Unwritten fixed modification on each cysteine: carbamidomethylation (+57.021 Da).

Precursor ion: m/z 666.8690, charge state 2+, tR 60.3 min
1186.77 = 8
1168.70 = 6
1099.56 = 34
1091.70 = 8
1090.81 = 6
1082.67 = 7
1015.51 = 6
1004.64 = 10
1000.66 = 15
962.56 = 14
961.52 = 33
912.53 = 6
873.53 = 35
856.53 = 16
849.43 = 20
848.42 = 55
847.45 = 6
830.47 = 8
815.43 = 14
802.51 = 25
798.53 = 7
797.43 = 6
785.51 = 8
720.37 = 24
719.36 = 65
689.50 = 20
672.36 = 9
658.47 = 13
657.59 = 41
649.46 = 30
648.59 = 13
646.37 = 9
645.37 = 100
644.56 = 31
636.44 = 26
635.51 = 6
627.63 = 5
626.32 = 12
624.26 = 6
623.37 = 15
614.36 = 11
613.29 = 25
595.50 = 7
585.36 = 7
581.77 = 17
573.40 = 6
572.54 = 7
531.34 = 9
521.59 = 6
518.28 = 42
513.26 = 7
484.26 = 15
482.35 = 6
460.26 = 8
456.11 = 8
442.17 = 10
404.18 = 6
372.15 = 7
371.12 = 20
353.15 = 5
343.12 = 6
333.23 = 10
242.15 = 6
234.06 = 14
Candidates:
  VAASMALK(+43.01)NAVSK | strong
Calculated mass: 1331.7231 Da; Explained intensity: 40%; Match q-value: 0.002; Protein match: Elongation factor G (fusA, P80868); Location: 582-594; Organism: Bacillus subtilis; Observed mass: 1331.723 Da; Residues whose order the peaks leave open: V1-A2
Ion assignments: {"y_5": 518.28, "precursor-H2O 2+": 657.59, "y_8": 873.53, "b_11": 1099.56, "y_7": 802.51, "y_6": 689.50, "y_11 2+": 581.77, "y_8-NH3": 856.53, "b_10": 1000.66, "y_2": 234.06, "b_8": 815.43, "b_7-H2O": 626.32, "y_9": 1004.64, "b_5-H2O": 442.17, "y_3": 333.23, "b_6": 531.34, "y_6-NH3": 672.36, "y_10": 1091.70, "b_12": 1186.77, "b_5": 460.26, "y_7-NH3": 785.51, "b_6-H2O": 513.26, "b_8-NH3": 798.53, "b_11-NH3": 1082.67, "b_8-H2O": 797.43, "y_4": 404.18, "b_12-H2O": 1168.70, "b_9-NH3": 912.53, "b_3": 242.15}

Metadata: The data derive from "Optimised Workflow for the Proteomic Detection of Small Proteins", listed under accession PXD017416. The biological source of the sample is Bacillus subtilis subsp. subtilis str. 168. Sample conditions: strain: 168 trp+; material: cells; extract: Lys-C digest; method: LTQ Orbitrap Elite, CID. Fragmentation was carried out by CID. Fragment tolerance: 0.5 m/z.